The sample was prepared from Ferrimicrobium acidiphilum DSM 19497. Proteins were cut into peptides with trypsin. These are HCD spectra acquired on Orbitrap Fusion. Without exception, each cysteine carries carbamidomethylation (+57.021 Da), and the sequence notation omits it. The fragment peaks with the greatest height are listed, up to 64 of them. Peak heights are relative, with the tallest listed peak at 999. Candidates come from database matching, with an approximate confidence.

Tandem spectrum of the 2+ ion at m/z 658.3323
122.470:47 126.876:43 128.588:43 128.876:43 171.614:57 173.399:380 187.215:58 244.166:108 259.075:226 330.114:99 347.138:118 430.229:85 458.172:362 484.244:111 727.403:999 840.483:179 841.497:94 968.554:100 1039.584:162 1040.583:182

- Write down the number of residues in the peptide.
  12 residues long.

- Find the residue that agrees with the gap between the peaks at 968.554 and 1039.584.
  Gap 71.030: alanine (A), residue mass 71.037.

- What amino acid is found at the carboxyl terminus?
  Lysine, written K.

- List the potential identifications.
  EM[Oxidation]AQIPSIGEPK
Probability: 99%

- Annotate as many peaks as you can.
  244.17 [y2] | 259.08 [b2-H2O] | 330.11 [b3-H2O] | 347.14 [int M[Oxidation]AQ] | 430.23 [y4] | 458.17 [b4-H2O] | 484.24 [int PSIGE] | 727.40 [y7] | 840.48 [y8] | 968.55 [y9] | 1039.58 [y10] | 1040.58 [y10 M+1]

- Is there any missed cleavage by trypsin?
  Missed cleavages: none.

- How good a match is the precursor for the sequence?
  Calculated m/z 658.3318 implies an error of +0.8 ppm.

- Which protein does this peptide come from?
  Cytochrome bc1 complex cytochrome b subunit (qcrB, A0A0D8FWC6), residues 435 to 446.

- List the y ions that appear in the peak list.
  y2, y4, y7, y8, y9 and y10.